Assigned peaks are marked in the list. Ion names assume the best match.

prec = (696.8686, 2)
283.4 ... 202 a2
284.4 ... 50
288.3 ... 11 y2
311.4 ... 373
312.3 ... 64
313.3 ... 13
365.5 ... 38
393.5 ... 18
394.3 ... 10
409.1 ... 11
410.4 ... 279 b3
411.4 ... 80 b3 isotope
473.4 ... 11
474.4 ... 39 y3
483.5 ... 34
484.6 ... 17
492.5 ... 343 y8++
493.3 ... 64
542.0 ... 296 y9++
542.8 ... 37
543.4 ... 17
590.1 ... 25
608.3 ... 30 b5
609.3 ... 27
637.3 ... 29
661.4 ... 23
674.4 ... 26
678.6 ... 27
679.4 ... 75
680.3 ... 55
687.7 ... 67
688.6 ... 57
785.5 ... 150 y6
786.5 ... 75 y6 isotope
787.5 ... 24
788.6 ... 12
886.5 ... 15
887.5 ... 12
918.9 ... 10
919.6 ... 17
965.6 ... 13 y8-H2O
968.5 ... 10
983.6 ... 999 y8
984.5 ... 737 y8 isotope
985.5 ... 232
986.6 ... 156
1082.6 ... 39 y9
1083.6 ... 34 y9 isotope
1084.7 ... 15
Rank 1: FYVPTPN[Deamidated]VWLR
Confidence in the match: 95%
Could also be: n/a
Mods: deamidation on N7 | Formula: C69H97N15O16 | Calculated monoisotopic mass: 1391.7238 Da | Backbone bonds with an ion: 5 of 10 | Source protein: NAD(P)H-quinone oxidoreductase subunit O (ndhO, P74771) | Protein's organism: Synechocystis sp. | Precursor neutral mass: 1391.723 Da

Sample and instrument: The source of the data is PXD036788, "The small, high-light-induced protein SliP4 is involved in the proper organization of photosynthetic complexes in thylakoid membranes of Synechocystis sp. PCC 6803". This one is from Synechocystis sp. PCC 6803. Digest: trypsin. Run on LTQ Orbitrap Velos. Expect fragment mass errors of up to 0.5 m/z.